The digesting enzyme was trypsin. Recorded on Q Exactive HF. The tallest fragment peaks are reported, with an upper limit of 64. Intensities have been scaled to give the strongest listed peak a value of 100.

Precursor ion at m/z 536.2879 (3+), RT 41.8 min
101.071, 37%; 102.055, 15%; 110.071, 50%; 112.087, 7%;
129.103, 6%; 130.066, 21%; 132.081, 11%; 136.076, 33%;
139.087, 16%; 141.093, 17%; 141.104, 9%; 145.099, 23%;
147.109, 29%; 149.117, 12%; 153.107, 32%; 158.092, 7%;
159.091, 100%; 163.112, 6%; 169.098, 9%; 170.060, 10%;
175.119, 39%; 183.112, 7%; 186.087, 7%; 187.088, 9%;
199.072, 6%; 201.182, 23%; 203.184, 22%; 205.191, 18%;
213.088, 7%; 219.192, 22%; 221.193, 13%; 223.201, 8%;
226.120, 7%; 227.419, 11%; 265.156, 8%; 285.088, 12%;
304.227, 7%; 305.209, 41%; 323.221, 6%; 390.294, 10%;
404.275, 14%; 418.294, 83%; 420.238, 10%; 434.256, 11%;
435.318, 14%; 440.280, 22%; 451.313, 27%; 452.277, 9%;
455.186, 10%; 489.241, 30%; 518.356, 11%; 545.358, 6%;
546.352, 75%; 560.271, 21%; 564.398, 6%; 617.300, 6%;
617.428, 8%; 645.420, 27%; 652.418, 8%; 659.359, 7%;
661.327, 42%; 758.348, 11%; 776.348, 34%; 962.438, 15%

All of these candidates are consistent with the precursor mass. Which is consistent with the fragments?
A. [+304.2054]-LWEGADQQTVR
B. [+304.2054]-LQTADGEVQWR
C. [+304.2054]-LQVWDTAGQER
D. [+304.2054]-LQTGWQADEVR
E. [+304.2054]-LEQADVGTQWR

C, that is, [+304.2054]-LQVWDTAGQER.

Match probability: 0.99
Identified fragments:
101.07	immonium Q
102.06	immonium E
112.09	immonium R-NH3
158.09	y1-NH3
159.09	immonium W
175.12	y1
186.09	internal GQ
305.21	cleaved tag
390.29	a1
418.29	b1
489.24	y4
518.36	a2
546.35	b2
560.27	y5
617.43	a3
645.42	b3
661.33	y6
758.35	y7-H2O
776.35	y7
962.44	y8